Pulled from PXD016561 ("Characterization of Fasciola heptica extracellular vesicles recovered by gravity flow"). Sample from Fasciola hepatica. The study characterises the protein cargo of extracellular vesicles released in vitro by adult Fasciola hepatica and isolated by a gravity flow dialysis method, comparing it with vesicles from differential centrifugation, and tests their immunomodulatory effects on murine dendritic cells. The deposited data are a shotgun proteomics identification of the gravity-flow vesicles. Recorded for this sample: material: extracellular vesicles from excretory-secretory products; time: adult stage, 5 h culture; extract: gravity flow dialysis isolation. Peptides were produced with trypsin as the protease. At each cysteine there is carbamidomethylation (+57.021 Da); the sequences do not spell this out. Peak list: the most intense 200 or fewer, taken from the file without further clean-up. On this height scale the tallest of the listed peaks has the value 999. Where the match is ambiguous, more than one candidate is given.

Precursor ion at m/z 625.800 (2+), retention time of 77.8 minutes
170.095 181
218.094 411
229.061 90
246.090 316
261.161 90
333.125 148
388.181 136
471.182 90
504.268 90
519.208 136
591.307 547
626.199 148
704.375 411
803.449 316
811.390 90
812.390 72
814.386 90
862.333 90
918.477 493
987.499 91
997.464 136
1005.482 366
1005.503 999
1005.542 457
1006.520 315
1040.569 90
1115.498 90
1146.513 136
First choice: NMSDVLSDEIK (prob. 0.99)
Elemental formula: C51H87N13O21S
Calculated monoisotopic mass: 1249.5860 Da
Explained intensity: 59%
Bond coverage: 6 of 10
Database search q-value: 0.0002
From protein: Uncharacterized protein (D915_003331, A0A4E0S2E5)
Location: 264-274
Neutral mass: 1249.585 Da
Order not shown by the fragments: N1-M2, D8-K11
Matched peaks:
a2+ 218.094
b2-NH3+ 229.061
b2+ 246.090
b3+ 333.125
y4+ 504.268
y5+ 591.307
y6+ 704.375
y7+ 803.449
y8+ 918.477
y9-H2O+ 987.499
y9+ 1005.503